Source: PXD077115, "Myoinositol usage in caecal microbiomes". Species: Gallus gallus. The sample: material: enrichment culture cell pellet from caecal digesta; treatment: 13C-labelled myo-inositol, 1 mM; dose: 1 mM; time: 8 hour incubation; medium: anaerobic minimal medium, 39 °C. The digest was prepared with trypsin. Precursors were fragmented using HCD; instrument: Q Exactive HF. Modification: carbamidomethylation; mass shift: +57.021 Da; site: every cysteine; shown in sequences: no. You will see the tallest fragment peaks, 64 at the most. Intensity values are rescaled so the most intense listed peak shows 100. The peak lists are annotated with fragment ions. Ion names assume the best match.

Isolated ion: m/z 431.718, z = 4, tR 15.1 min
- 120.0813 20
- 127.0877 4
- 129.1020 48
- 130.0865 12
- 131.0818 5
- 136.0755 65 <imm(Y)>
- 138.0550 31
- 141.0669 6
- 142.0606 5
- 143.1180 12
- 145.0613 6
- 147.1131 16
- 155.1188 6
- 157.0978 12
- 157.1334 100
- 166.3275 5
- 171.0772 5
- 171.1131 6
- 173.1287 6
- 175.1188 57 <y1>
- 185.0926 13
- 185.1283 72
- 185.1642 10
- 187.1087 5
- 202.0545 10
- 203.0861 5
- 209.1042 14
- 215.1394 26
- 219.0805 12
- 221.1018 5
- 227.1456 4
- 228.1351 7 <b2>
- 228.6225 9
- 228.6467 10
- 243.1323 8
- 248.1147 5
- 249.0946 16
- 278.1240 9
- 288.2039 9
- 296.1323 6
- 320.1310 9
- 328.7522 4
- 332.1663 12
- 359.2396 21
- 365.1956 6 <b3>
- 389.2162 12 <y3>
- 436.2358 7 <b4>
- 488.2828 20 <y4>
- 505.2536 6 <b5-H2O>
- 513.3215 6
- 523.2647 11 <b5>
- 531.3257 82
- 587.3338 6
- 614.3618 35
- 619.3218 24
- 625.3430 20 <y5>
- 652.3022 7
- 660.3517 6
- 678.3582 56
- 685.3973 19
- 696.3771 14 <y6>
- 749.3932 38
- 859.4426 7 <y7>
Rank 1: VQHASPSGTYAHVVDR 0.99
PTMs: none
Monoisotopic mass: 1722.8438 Da
Explained intensity: 21%
Bonds covered: 10 of 15
Protein: Alkaline phosphatase (ALPI, A0A8V0Z2E4)
Position in protein: 171-186
Organism: Gallus gallus